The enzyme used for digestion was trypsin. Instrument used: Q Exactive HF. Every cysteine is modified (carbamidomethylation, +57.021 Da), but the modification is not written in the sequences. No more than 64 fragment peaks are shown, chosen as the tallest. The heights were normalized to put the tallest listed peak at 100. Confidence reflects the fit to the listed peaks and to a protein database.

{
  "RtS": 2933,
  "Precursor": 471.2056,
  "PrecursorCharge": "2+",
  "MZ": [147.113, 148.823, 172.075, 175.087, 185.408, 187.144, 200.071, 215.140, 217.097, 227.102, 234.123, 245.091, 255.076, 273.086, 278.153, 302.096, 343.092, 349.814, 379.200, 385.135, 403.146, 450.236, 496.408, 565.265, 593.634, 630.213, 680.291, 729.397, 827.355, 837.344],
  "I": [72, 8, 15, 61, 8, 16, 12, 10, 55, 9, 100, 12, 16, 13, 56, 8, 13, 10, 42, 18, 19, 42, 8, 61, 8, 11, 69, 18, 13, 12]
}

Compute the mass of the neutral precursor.
M = (m/z − 1.00728) × 2 = 940.397 Da.

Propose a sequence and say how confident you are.
NFDDATMK
Estimated probability: 0.99
Alternatives: none close

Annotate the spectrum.
147.113 -> y1, 234.123 -> a2, 245.091 -> b2-17, 278.153 -> y2, 302.096 -> internal-DDA, 379.200 -> y3, 403.146 -> internal-DDAT, 450.236 -> y4, 565.265 -> y5, 680.291 -> y6, 827.355 -> y7

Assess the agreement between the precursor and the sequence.
The calculated m/z is 471.2053, so the error is +0.7 ppm.

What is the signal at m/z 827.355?
The ion y7 accounts for m/z 827.355: the last 7 residues (FDDATMK), charge 1+.

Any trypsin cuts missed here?
It has none.